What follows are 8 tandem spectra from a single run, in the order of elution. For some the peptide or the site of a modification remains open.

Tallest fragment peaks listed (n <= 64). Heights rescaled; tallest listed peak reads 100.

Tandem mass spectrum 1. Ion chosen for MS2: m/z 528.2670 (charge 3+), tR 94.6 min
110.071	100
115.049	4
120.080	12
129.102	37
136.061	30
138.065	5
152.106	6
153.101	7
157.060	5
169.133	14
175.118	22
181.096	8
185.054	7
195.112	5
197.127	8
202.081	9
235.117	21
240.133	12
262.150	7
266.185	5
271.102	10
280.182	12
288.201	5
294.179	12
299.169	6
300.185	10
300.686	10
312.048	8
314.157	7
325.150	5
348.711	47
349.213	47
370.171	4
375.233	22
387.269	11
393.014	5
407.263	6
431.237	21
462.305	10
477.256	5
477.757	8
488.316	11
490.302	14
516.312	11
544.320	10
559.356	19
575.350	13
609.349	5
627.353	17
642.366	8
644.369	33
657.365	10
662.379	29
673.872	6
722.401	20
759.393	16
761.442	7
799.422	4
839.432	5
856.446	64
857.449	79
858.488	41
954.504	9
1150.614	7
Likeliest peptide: SNS(ph)VEKPVSSLLSR
ID confidence: tentative
Runners-up: SNS(ph)VEKPVSSILSR - tentative
Leucine and isoleucine cannot be told apart here.
Peaks accounted for (first sequence):
110.071	100	?
115.049	4	?
120.080	12	?
129.102	37	?
136.061	30	?
138.065	5	?
152.106	6	?
153.101	7	?
157.060	5	?
169.133	14	?
175.118	22	y1
181.096	8	?
185.054	7	b2-NH3
195.112	5	?
197.127	8	?
202.081	9	b2
235.117	21	?
240.133	12	?
262.150	7	y2
266.185	5	?
271.102	10	b3-H3PO4
280.182	12	?
288.201	5	?
294.179	12	?
299.169	6	?
300.185	10	?
300.686	10	?
312.048	8	?
314.157	7	b6-H3PO4 2+
325.150	5	?
348.711	47	?
349.213	47	?
370.171	4	b4-H3PO4
375.233	22	y3
387.269	11	?
393.014	5	?
407.263	6	?
431.237	21	?
462.305	10	?
477.256	5	?
477.757	8	?
488.316	11	y4
490.302	14	?
516.312	11	?
544.320	10	?
559.356	19	?
575.350	13	y5
609.349	5	?
627.353	17	?
642.366	8	y12-H3PO4 2+
644.369	33	y6-H2O
657.365	10	?
662.379	29	y6
673.872	6	?
722.401	20	?
759.393	16	?
761.442	7	y7
799.422	4	?
839.432	5	?
856.446	64	?
857.449	79	?
858.488	41	?
954.504	9	?
1150.614	7	?

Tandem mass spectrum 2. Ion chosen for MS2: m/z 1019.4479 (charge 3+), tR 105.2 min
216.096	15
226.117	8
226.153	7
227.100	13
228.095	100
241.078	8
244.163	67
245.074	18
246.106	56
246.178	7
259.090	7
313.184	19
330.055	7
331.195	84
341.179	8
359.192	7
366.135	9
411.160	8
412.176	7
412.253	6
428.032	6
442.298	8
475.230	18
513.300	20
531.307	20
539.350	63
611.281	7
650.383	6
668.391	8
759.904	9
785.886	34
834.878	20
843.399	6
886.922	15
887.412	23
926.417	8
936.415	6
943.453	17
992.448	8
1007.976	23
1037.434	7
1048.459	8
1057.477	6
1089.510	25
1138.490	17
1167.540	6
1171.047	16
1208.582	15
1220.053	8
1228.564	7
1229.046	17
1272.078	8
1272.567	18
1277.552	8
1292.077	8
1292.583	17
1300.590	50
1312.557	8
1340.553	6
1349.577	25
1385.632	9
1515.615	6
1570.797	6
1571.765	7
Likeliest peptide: STGLGSDYYELSDSRGNAQESLDTVS(ph)PK
ID confidence: good
Runners-up: -
Molecular formula: C124H195N34O54P; Monoisotopic mass: 3055.3295 Da; Precursor mass error: -2.5 ppm; Intensity explained: 66%
Peaks accounted for:
216.096	15	?
226.117	8	?
226.153	7	y2-H2O
227.100	13	?
228.095	100	b3-H2O
241.078	8	?
244.163	67	y2
245.074	18	?
246.106	56	b3
246.178	7	?
259.090	7	?
313.184	19	y3-H3PO4
330.055	7	?
331.195	84	a4
341.179	8	b4-H2O
359.192	7	b4
366.135	9	?
411.160	8	y3
412.176	7	?
412.253	6	y4-H3PO4
428.032	6	?
442.298	8	?
475.230	18	?
513.300	20	y5-H3PO4
531.307	20	?
539.350	63	?
611.281	7	y5
650.383	6	?
668.391	8	?
759.904	9	?
785.886	34	y15-H3PO4 2+
834.878	20	y15 2+
843.399	6	y16-H3PO4 2+
886.922	15	y17-H3PO4 2+
887.412	23	?
926.417	8	y8
936.415	6	?
943.453	17	y18-H3PO4 2+
992.448	8	y18 2+
1007.976	23	y19-H3PO4 2+
1037.434	7	y9-H2O
1048.459	8	y19-NH3 2+
1057.477	6	?
1089.510	25	y20-H3PO4 2+
1138.490	17	y20 2+
1167.540	6	?
1171.047	16	y21-H3PO4 2+
1208.582	15	?
1220.053	8	y21 2+
1228.564	7	y22-H3PO4 2+
1229.046	17	?
1272.078	8	y23-H3PO4 2+
1272.567	18	?
1277.552	8	y22 2+
1292.077	8	?
1292.583	17	?
1300.590	50	y24-H3PO4 2+
1312.557	8	y23-NH3 2+
1340.553	6	y24-H2O 2+
1349.577	25	y24 2+
1385.632	9	y26-H3PO4 2+
1515.615	6	?
1570.797	6	y15-H3PO4
1571.765	7	?

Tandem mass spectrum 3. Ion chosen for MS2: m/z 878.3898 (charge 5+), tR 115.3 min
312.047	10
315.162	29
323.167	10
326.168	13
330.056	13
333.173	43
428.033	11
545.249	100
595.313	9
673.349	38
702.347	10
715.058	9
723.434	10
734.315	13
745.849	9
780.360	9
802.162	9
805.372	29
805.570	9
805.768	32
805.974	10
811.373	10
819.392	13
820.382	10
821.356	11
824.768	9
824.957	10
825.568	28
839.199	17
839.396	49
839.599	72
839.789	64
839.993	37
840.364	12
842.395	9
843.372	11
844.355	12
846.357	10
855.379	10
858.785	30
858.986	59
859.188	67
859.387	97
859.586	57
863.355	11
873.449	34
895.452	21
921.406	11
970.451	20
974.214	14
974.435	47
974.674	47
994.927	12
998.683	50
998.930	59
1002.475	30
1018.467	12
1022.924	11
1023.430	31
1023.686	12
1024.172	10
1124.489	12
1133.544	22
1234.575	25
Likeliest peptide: VAKPDLVHQEAVDKEES(ph)YESSGEHES(ph)LTMESLKPDEGK
ID confidence: speculative
Runners-up: VAKPDLVHQEAVDKEES(ph)YES(ph)SGEHESLTMESLKPDEGK - speculative; VAKPDLVHQEAVDKEES(ph)YESS(ph)GEHESLTMESLKPDEGK - speculative; VAKPDLVHQEAVDKEESYES(ph)SGEHES(ph)LTMESLKPDEGK - speculative
The fragments leave the site open.
Peaks accounted for (first sequence):
312.047	10	?
315.162	29	y3-H2O
323.167	10	?
326.168	13	?
330.056	13	?
333.173	43	y3
428.033	11	?
545.249	100	y5
595.313	9	?
673.349	38	y6
702.347	10	?
715.058	9	?
723.434	10	b7
734.315	13	?
745.849	9	?
780.360	9	?
802.162	9	?
805.372	29	?
805.570	9	?
805.768	32	?
805.974	10	?
811.373	10	?
819.392	13	?
820.382	10	?
821.356	11	?
824.768	9	?
824.957	10	?
825.568	28	?
839.199	17	?
839.396	49	?
839.599	72	?
839.789	64	?
839.993	37	?
840.364	12	?
842.395	9	?
843.372	11	?
844.355	12	y36 5+
846.357	10	?
855.379	10	?
858.785	30	prec-H3PO4 5+
858.986	59	prec-H3PO4 5+ M+1
859.188	67	prec-H3PO4 5+ M+2
859.387	97	prec-H3PO4 5+ M+3
859.586	57	?
863.355	11	?
873.449	34	y8
895.452	21	?
921.406	11	?
970.451	20	?
974.214	14	?
974.435	47	?
974.674	47	?
994.927	12	?
998.683	50	?
998.930	59	?
1002.475	30	?
1018.467	12	?
1022.924	11	?
1023.430	31	?
1023.686	12	?
1024.172	10	?
1124.489	12	b19 2+
1133.544	22	y10
1234.575	25	y11

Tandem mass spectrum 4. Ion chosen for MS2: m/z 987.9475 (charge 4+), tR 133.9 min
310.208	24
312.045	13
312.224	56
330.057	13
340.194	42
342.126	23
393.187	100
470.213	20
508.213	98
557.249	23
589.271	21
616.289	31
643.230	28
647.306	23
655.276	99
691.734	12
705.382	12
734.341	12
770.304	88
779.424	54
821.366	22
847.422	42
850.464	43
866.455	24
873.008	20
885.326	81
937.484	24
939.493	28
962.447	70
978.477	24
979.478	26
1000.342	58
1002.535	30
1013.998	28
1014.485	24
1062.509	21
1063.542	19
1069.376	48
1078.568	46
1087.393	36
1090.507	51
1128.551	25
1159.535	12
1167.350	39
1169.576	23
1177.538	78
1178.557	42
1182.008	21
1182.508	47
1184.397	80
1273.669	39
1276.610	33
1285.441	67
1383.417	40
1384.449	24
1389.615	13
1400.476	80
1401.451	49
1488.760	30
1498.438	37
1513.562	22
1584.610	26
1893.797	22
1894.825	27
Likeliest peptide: LVVPNKGYSSLDQSPDEKPLVALDTDS(ph)DDDFDMSR
ID confidence: good
Runners-up: -
Molecular formula: C165H259N42O66PS; Monoisotopic mass: 3947.7660 Da; Precursor mass error: -1.3 ppm; Intensity explained: 55%
Peaks accounted for:
310.208	24	internal PLV
312.045	13	?
312.224	56	b3
330.057	13	?
340.194	42	internal PNK
342.126	23	internal PDE
393.187	100	y3
470.213	20	?
508.213	98	y4
557.249	23	?
589.271	21	?
616.289	31	?
643.230	28	y11-H3PO4 2+
647.306	23	internal PNKGYS
655.276	99	y5
691.734	12	?
705.382	12	?
734.341	12	?
770.304	88	y6
779.424	54	?
821.366	22	?
847.422	42	?
850.464	43	?
866.455	24	?
873.008	20	?
885.326	81	y7
937.484	24	?
939.493	28	?
962.447	70	?
978.477	24	?
979.478	26	b18 2+
1000.342	58	y8
1002.535	30	?
1013.998	28	?
1014.485	24	?
1062.509	21	?
1063.542	19	?
1069.376	48	y9-H3PO4
1078.568	46	?
1087.393	36	?
1090.507	51	?
1128.551	25	?
1159.535	12	?
1167.350	39	y9
1169.576	23	?
1177.538	78	?
1178.557	42	?
1182.008	21	y21-H3PO4 2+
1182.508	47	y21-H3PO4 2+ M+1
1184.397	80	y10-H3PO4
1273.669	39	b12
1276.610	33	?
1285.441	67	y11-H3PO4
1383.417	40	y11
1384.449	24	?
1389.615	13	?
1400.476	80	y12-H3PO4
1401.451	49	?
1488.760	30	b14
1498.438	37	y12
1513.562	22	y13-H3PO4
1584.610	26	y14-H3PO4
1893.797	22	y17-H3PO4
1894.825	27	?

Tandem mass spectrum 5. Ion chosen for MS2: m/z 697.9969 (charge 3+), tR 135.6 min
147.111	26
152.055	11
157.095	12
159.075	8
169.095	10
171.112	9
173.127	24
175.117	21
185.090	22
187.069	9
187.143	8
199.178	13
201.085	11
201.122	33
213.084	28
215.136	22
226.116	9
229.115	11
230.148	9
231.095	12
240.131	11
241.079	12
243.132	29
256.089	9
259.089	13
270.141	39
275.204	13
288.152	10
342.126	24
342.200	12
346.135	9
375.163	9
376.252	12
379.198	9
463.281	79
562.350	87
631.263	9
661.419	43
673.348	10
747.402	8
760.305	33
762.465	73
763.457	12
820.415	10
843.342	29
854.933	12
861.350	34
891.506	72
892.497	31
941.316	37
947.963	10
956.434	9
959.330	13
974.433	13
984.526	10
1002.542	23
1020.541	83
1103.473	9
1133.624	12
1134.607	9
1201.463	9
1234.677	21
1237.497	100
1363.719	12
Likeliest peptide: VGES(ph)FEETLEETVVSTKK
ID confidence: firm
Runners-up: -
Molecular formula: C87H143N20O37P; Monoisotopic mass: 2090.9661 Da; Precursor mass error: +1.3 ppm; Intensity explained: 71%; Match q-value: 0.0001
Peaks accounted for:
147.111	26	y1
152.055	11	?
157.095	12	b2
159.075	8	internal GE-CO
169.095	10	?
171.112	9	?
173.127	24	internal TV-CO
175.117	21	?
185.090	22	?
187.069	9	internal GE
187.143	8	internal TL-CO
199.178	13	?
201.085	11	?
201.122	33	internal TV
213.084	28	internal ET-H2O
215.136	22	internal TL
226.116	9	?
229.115	11	?
230.148	9	internal TK
231.095	12	internal ET
240.131	11	?
241.079	12	internal EE-H2O
243.132	29	internal LE
256.089	9	?
259.089	13	internal EE
270.141	39	internal VST-H2O
275.204	13	y2
288.152	10	internal VST
342.126	24	?
342.200	12	?
346.135	9	?
375.163	9	?
376.252	12	y3
379.198	9	?
463.281	79	y4
562.350	87	y5
631.263	9	b6-H3PO4
661.419	43	y6
673.348	10	?
747.402	8	?
760.305	33	b7-H3PO4
762.465	73	y7
763.457	12	?
820.415	10	y14 2+
843.342	29	?
854.933	12	y15-H3PO4 2+
861.350	34	b8-H3PO4
891.506	72	y8
892.497	31	?
941.316	37	b8-H2O
947.963	10	y17-H3PO4 2+
956.434	9	?
959.330	13	b8
974.433	13	b9-H3PO4
984.526	10	?
1002.542	23	y9-H2O
1020.541	83	y9
1103.473	9	b10-H3PO4
1133.624	12	y10
1134.607	9	?
1201.463	9	b10
1234.677	21	y11
1237.497	100	?
1363.719	12	y12

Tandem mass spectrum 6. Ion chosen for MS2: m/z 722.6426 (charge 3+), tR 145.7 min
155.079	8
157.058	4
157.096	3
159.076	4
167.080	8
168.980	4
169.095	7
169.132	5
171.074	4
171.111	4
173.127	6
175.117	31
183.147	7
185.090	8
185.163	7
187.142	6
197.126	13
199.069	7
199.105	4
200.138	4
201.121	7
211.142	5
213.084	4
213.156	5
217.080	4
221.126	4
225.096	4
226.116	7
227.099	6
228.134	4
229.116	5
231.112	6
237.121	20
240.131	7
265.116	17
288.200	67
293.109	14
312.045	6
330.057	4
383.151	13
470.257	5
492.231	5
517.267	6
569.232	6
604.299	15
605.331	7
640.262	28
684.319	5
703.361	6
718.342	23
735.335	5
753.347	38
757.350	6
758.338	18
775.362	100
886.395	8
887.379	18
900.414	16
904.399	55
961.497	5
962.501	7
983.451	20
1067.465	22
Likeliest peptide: S(ph)PTDWALFTYEGNSNDIR
ID confidence: good
Runners-up: SPT(ph)DWALFTYEGNSNDIR - speculative
The fragments leave the site open.
Molecular formula: C92H133N24O35P; Monoisotopic mass: 2164.9103 Da; Precursor mass error: -2.0 ppm; Intensity explained: 72%
Peaks accounted for (first sequence):
155.079	8	?
157.058	4	?
157.096	3	?
159.076	4	?
167.080	8	b2-H3PO4
168.980	4	?
169.095	7	?
169.132	5	?
171.074	4	?
171.111	4	internal PT-CO
173.127	6	?
175.117	31	y1
183.147	7	?
185.090	8	?
185.163	7	?
187.142	6	?
197.126	13	?
199.069	7	internal TD-H2O
199.105	4	internal PT
200.138	4	?
201.121	7	internal DI-CO
211.142	5	?
213.084	4	?
213.156	5	?
217.080	4	internal TD
221.126	4	?
225.096	4	?
226.116	7	?
227.099	6	?
228.134	4	?
229.116	5	internal DI
231.112	6	?
237.121	20	internal TY-CO
240.131	7	?
265.116	17	internal TY
288.200	67	y2
293.109	14	internal YE
312.045	6	?
330.057	4	?
383.151	13	b4-H3PO4
470.257	5	?
492.231	5	?
517.267	6	y4
569.232	6	b5-H3PO4
604.299	15	y5
605.331	7	?
640.262	28	b6-H3PO4
684.319	5	?
703.361	6	?
718.342	23	y6
735.335	5	?
753.347	38	b7-H3PO4
757.350	6	y7-H2O
758.338	18	y7-NH3
775.362	100	y7
886.395	8	y8-H2O
887.379	18	y8-NH3
900.414	16	b8-H3PO4
904.399	55	y8
961.497	5	?
962.501	7	?
983.451	20	?
1067.465	22	y9

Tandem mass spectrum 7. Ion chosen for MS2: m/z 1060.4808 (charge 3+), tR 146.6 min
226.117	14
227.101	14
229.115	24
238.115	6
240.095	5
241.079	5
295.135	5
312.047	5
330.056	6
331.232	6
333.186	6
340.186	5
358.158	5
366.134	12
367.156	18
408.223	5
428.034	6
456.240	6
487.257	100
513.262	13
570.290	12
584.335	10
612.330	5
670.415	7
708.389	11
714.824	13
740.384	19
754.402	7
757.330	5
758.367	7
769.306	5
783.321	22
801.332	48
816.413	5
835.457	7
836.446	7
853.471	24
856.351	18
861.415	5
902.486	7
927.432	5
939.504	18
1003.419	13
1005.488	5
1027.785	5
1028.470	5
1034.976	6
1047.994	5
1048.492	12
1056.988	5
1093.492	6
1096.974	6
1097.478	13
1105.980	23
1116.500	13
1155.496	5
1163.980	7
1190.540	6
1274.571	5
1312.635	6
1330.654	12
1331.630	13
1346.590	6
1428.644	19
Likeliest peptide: VALGDGVQLPPGDYS(ph)TTPGGTLFSTT(ph)PGGTR
ID confidence: speculative
Runners-up: VALGDGVQLPPGDYSTT(ph)PGGTLFSTT(ph)PGGTR - speculative; VALGDGVQLPPGDY(ph)STTPGGTLFSTT(ph)PGGTR - speculative; VALGDGVQLPPGDYST(ph)TPGGTLFSTT(ph)PGGTR - speculative
The fragments leave the site open.
Peaks accounted for (first sequence):
226.117	14	?
227.101	14	?
229.115	24	?
238.115	6	?
240.095	5	?
241.079	5	?
295.135	5	?
312.047	5	?
330.056	6	?
331.232	6	?
333.186	6	y3
340.186	5	?
358.158	5	?
366.134	12	?
367.156	18	internal PPGD
408.223	5	?
428.034	6	?
456.240	6	b5
487.257	100	y5
513.262	13	b6
570.290	12	y6-H3PO4
584.335	10	a7
612.330	5	b7
670.415	7	?
708.389	11	?
714.824	13	y14 2+
740.384	19	b8
754.402	7	?
757.330	5	?
758.367	7	y8-H3PO4
769.306	5	?
783.321	22	?
801.332	48	?
816.413	5	?
835.457	7	b9-H2O
836.446	7	b9-NH3
853.471	24	b9
856.351	18	y8
861.415	5	?
902.486	7	?
927.432	5	?
939.504	18	?
1003.419	13	y9
1005.488	5	?
1027.785	5	?
1028.470	5	?
1034.976	6	?
1047.994	5	?
1048.492	12	?
1056.988	5	?
1093.492	6	?
1096.974	6	?
1097.478	13	?
1105.980	23	?
1116.500	13	y10
1155.496	5	?
1163.980	7	y22 2+
1190.540	6	?
1274.571	5	y12
1312.635	6	?
1330.654	12	y14-H3PO4
1331.630	13	?
1346.590	6	?
1428.644	19	y14

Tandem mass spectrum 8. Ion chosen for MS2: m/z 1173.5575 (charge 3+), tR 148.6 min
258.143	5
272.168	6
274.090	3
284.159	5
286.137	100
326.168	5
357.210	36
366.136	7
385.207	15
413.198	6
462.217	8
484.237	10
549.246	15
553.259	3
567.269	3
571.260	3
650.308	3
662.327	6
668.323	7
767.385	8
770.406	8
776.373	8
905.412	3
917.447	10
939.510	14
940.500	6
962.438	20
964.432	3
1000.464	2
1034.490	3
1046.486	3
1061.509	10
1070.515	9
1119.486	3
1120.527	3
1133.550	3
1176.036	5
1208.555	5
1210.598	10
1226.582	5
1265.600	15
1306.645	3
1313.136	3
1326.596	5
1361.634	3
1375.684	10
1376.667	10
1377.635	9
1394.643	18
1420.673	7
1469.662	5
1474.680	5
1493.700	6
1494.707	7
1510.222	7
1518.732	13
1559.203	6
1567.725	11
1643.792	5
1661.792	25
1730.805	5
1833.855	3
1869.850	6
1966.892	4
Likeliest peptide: VADVPVSEATTVLGDVHS(ph)PAVEGFVGENISGEEK
ID confidence: good
Runners-up: -
Molecular formula: C149H237N38O58P; Monoisotopic mass: 3517.6502 Da; Precursor mass error: +0.1 ppm; Intensity explained: 70%; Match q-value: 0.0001
Peaks accounted for:
258.143	5	a3
272.168	6	?
274.090	3	?
284.159	5	internal PVS
286.137	100	b3
326.168	5	?
357.210	36	a4
366.136	7	?
385.207	15	b4
413.198	6	internal PVSE
462.217	8	y4
484.237	10	internal PVSEA
549.246	15	y5
553.259	3	?
567.269	3	?
571.260	3	?
650.308	3	?
662.327	6	y6
668.323	7	?
767.385	8	?
770.406	8	?
776.373	8	y7
905.412	3	y8
917.447	10	?
939.510	14	?
940.500	6	?
962.438	20	y9
964.432	3	?
1000.464	2	?
1034.490	3	?
1046.486	3	?
1061.509	10	y10
1070.515	9	b11
1119.486	3	?
1120.527	3	?
1133.550	3	?
1176.036	5	?
1208.555	5	y11
1210.598	10	?
1226.582	5	y24-H3PO4 2+
1265.600	15	y12
1306.645	3	?
1313.136	3	?
1326.596	5	?
1361.634	3	y26 2+
1375.684	10	?
1376.667	10	?
1377.635	9	y13-NH3
1394.643	18	y13
1420.673	7	b28-NH3 2+
1469.662	5	y28 2+
1474.680	5	?
1493.700	6	y14
1494.707	7	y14 M+1
1510.222	7	?
1518.732	13	y30-H3PO4 2+
1559.203	6	y30-NH3 2+
1567.725	11	y30 2+
1643.792	5	y16-H2O
1661.792	25	y16
1730.805	5	y17-H3PO4
1833.855	3	?
1869.850	6	?
1966.892	4	?

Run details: The study covers Macaca mulatta and Rattus norvegicus. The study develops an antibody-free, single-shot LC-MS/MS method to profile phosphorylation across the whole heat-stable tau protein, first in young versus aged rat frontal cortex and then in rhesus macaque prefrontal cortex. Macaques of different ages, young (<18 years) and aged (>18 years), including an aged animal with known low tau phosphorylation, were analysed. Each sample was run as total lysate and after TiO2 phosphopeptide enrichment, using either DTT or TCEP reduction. Digestion enzyme: trypsin. The mass spectrometer was Q Exactive.